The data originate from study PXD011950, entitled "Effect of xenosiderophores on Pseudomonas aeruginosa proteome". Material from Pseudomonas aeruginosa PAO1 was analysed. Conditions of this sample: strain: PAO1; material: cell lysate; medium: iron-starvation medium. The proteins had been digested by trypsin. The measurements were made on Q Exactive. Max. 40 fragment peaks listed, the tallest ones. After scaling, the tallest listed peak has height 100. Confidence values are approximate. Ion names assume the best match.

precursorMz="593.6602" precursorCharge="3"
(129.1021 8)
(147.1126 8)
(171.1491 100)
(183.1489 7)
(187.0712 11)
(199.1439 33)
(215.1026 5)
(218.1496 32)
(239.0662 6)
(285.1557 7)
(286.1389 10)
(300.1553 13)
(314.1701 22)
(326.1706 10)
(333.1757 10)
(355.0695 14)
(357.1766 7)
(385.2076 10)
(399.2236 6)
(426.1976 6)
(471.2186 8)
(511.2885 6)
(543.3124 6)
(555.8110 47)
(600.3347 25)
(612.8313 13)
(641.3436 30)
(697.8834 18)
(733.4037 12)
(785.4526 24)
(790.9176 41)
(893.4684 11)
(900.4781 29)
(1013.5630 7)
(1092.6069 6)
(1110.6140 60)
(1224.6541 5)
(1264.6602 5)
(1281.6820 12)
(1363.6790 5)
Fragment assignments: 147.1126 is y1 +K; 218.1496 is y2 +A; 333.1757 is y3 +D; 543.3124 is y5 +PI; 600.3347 is y6 +G; 785.4526 is y8 +GK; 900.4781 is y9 +D; 1013.5630 is y10 +I; 1110.6140 is y11 +P; 555.8110 is y11^2; 1224.6541 is y12 +N; 612.8313 is y12^2; 1281.6820 is y13 +G; 641.3436 is y13^2; 697.8834 is y14^2 +L; 733.4037 is y15^2 +A; 790.9176 is y16^2 +D; 199.1439 is b2 +VV; 314.1701 is b3 +D; 385.2076 is b4 +A; 129.1021 is y1-H2O; 1092.6069 is y11-H2O; 1264.6602 is y13-NH3; 171.1491 is a2; 187.0712 is internal DA; 215.1026 is internal VD; 285.1557 is internal LGN; 286.1389 is internal VDA; 300.1553 is internal DAL; 326.1706 is internal PID; 357.1766 is internal DALG; 399.2236 is internal VDAL; 511.2885 is internal PIDGK
Best match: VVDALGNPIDGKGPIDAK (prob. 0.99)
Mods: none; Chemical formula: C78H131N21O26; Calculated mass: 1777.9574 Da; Precursor error: +0.8 ppm; Bonds covered: 14 of 17; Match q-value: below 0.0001; Organism: Pseudomonas aeruginosa; Neutral mass: 1777.959 Da